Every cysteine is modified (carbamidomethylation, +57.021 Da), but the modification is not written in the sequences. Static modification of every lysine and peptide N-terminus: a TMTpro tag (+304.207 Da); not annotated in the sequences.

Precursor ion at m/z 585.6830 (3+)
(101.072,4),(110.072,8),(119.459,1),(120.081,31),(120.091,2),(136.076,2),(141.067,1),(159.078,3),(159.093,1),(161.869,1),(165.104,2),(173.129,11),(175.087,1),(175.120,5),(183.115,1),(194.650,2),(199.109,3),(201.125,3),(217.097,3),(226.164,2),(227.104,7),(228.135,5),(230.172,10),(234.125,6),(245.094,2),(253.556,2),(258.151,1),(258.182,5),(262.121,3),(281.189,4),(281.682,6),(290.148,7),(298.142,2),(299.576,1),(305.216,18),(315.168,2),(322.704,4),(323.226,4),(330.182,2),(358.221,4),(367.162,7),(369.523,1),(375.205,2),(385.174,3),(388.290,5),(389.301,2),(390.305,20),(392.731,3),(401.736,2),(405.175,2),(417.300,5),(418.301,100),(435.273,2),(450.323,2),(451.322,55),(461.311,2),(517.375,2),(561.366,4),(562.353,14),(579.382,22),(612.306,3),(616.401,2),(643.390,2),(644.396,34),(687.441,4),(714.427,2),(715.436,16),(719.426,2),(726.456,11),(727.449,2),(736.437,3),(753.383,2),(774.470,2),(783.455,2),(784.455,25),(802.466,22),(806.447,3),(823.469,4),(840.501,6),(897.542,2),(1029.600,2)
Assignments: 451.32 (y1), 226.16 (y1^2), 579.38 (y2), 726.46 (y3), 840.50 (y4), 418.30 (b1), 644.40 (b3), 715.44 (b4), 802.47 (b5), 1029.60 (b7), 562.35 (y2-NH3), 281.68 (y2-NH3^2), 823.47 (y4-NH3), 784.46 (b5-H2O), 897.54 (b6-H2O), 390.31 (a1), 616.40 (a3), 687.44 (a4), 774.47 (a5), 141.07 (AS-H2O internal), 159.08 (AS internal), 173.13 (SL-CO internal), 183.12 (SL-H2O internal), 199.11 (PE-CO internal), 201.13 (SL internal), 227.10 (PE internal), 228.14 (LN internal), 234.13 (NF-CO internal), 262.12 (NF internal), 298.14 (PEA internal), 315.17 (SLN internal), 375.21 (LNF internal), 385.17 (PEAS internal), 612.31 (PEASLN internal), 101.07 (immonium Q), 120.08 (immonium F), 305.22 (whole tag)
Proposed sequence: IPEASLNFQK, 0.99
Molecular formula: C68[13C]14H133N15[15N]4O22 | Monoisotopic mass: 1754.0224 Da | Error: +2.7 ppm | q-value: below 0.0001 | Taxon: Mus musculus | Observed mass: 1754.027 Da

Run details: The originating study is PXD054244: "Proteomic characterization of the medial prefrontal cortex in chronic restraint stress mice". The biological source of the sample is Mus musculus. Sample conditions: material: medial prefrontal cortex. The protease here was trypsin. MS/MS acquired on Orbitrap Fusion Lumos.